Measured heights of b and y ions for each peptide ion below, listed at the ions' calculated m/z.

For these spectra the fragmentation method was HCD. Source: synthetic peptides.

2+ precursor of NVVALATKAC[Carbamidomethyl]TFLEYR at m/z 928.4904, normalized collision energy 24
175.12 43 y1
214.12 35 b2
313.19 74 b3
338.18 46 y2
384.22 77 b4
497.31 39 b5
568.35 39 b6
669.39 31 b7
821.93 44 y14++
828.43 26 y6
1059.49 91 y8
1187.59 53 y9
1288.64 98 y10
1359.67 100 y11
1472.76 43 y12
1681.86 29 b15

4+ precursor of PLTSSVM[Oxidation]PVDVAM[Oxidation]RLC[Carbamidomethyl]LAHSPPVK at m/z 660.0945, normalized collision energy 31
147.11 46 y1
211.14 46 b2
312.19 33 b3
343.23 12 y3
399.22 10 b4
440.29 100 y4
486.26 23 b5
527.32 20 y5
585.32 39 b6
636.01 9 y17+++
639.36 8 y11++
704.35 9 b19+++
732.36 30 b7
733.36 14 b20+++
748.40 14 y13++
797.93 18 y14++
855.44 60 y15++
904.98 15 y16++
953.51 91 y17++

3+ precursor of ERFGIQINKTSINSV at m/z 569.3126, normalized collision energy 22
118.09 29 y1
205.12 75 y2
286.15 4 b2
302.17 2 b5++
319.16 15 y3
366.20 41 b6++
422.74 20 b7++
431.74 1 y8++
432.25 2 y4
433.22 2 b3
479.76 11 b8++
488.28 6 y9++
490.24 5 b4
519.28 3 y5
543.81 8 b9++
552.31 5 y10++
594.33 9 b10++
603.32 31 b5
620.33 6 y6
637.85 13 b11++
694.39 47 b12++
731.38 46 b6
748.42 6 y7
751.41 100 b13++
794.93 56 b14++
844.47 16 b7
862.46 19 y8
958.51 14 b8
975.55 13 y9
1086.61 1 b9
1103.61 1 y10

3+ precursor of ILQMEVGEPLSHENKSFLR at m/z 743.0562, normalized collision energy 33
175.12 66 y1
227.18 40 b2
288.20 10 y2
355.23 46 b3
515.78 21 y8++
522.30 20 y4
559.29 21 y9++
650.40 11 y5
664.36 100 y11++
757.39 47 y13++
764.44 23 y6
806.93 12 y14++
893.48 24 y7
1030.54 19 y8
1117.57 35 y9
1327.71 22 y11

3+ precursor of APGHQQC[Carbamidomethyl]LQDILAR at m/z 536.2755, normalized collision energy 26
175.12 19 y1
246.16 15 y2
359.24 36 y3
390.17 38 b7++
446.71 14 b8++
472.32 41 y4
510.74 19 b9++
568.25 26 b10++
587.35 95 y5
619.29 19 b6
715.41 100 y6
768.39 16 y13++